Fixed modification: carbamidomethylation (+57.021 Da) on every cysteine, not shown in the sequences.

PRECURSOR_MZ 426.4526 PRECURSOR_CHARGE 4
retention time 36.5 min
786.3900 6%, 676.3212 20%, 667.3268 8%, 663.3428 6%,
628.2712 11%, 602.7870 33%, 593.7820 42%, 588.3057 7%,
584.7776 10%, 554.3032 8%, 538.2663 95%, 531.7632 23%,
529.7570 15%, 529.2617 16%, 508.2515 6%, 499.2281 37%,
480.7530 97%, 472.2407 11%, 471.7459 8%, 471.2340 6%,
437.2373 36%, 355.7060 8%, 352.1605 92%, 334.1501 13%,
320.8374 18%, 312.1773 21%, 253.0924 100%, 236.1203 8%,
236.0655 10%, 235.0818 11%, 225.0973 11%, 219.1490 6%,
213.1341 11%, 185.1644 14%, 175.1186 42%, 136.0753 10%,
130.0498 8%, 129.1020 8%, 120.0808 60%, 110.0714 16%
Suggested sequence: DHVFEDSYRELHR
P(correct): 0.99
Other candidates: none close
Formula: C74H107N23O24
Calculated monoisotopic mass: 1701.7859 Da
Error: -2.7 ppm
Share of listed intensity explained: 87%
Backbone bonds with an ion: 11 of 12
Protein match: E3 ubiquitin-protein ligase HUWE1 (HUWE1, Q7Z6Z7)
Measured neutral mass: 1701.781 Da
Order not fixed by the main ion series: D1-H2
Marked peaks:
786.3900 6% none, 676.3212 20% y10²⁺, 667.3268 8% none, 663.3428 6% none,
628.2712 11% b5, 602.7870 33% y9²⁺, 593.7820 42% y9-H2O²⁺, 588.3057 7% none,
584.7776 10% none, 554.3032 8% y4, 538.2663 95% y8²⁺, 531.7632 23% none,
529.7570 15% y8-NH3²⁺, 529.2617 16% y8-H2O²⁺, 508.2515 6% none, 499.2281 37% b4,
480.7530 97% y7²⁺, 472.2407 11% y7-NH3²⁺, 471.7459 8% y7-H2O²⁺, 471.2340 6% a4,
437.2373 36% y6²⁺, 355.7060 8% y5²⁺, 352.1605 92% b3, 334.1501 13% b3-H2O,
320.8374 18% y7³⁺, 312.1773 21% y2, 253.0924 100% b2, 236.1203 8% none,
236.0655 10% none, 235.0818 11% b2-H2O, 225.0973 11% a2, 219.1490 6% none,
213.1341 11% y3²⁺, 185.1644 14% none, 175.1186 42% y1, 136.0753 10% immonium Y,
130.0498 8% none, 129.1020 8% none, 120.0808 60% immonium F, 110.0714 16% immonium H

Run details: Sample source (organism): Homo sapiens. The protein sample was treated with trypsin for digestion. Precursor fragmentation: HCD.